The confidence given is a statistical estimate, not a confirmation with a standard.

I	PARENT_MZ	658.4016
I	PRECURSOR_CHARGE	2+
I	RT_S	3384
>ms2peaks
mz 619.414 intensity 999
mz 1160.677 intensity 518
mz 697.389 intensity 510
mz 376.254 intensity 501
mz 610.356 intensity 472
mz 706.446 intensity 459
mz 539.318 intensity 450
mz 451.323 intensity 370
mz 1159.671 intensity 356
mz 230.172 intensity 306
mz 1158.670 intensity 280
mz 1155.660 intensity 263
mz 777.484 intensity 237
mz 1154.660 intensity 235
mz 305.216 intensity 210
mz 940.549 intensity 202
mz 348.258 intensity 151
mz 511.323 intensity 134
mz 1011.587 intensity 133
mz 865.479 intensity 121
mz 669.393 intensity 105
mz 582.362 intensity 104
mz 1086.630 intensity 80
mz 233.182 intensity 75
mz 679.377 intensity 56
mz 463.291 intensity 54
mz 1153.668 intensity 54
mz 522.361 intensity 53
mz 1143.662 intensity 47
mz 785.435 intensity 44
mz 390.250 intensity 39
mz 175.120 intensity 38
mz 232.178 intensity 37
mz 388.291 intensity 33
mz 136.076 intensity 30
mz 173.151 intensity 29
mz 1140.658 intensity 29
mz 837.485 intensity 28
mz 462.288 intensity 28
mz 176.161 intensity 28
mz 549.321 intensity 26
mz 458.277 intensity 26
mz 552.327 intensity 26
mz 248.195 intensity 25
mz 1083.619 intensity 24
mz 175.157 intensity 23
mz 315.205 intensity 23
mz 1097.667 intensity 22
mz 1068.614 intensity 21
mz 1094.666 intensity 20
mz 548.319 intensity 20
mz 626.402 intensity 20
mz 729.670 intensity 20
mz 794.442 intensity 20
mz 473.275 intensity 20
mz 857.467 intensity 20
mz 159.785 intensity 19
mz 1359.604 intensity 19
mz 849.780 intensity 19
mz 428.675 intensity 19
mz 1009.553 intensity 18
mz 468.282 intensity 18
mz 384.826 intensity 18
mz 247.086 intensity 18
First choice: [TMTpro]-AYASPAK[TMTpro]
ID confidence: 99%
PTMs: a TMTpro tag on the N-terminus and a TMTpro tag on K7
Theoretical neutral mass: 1314.7793 Da
Share of listed intensity explained: 62%
Cleavages seen: 6 of 6
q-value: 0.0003
Protein: Glutamine amidotransferase-like class 1 domain-containing protein 1 (Gatd1, Q8BFQ8)
Location: 71-77
Residues whose order the peaks leave open: none
Peak assignments: y3 = 619.414 | b4 = 697.389 | b1 = 376.254 | b3 = 610.356 | y4 = 706.446 | b2 = 539.318 | y1 = 451.323 | y5 = 777.484 | intact tag = 305.216 | y6 = 940.549 | a1 = 348.258 | a2 = 511.323 | b6 = 865.479 | a4 = 669.393 | a3 = 582.362 | b4-H2O = 679.377 | y2 = 522.361 | Y immonium = 136.076 | a6 = 837.485 | b5 = 794.442

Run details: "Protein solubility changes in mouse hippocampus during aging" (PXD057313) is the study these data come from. The sample was taken from Mus musculus. Hippocampal tissue fractions run on short gels, in-gel trypsin digestion, TMT18-plex labelling, pooled, basic pH RP fractionation, nano C18 90 min gradient LC-MS/MS on Orbitrap Exploris 480, data-dependent HCD. Experimental condition: run type: fraction series; material: hippocampus; fraction: 1. Peptides were generated by digestion with trypsin. Instrument used: Orbitrap Exploris 480. Fragmentation used: HCD.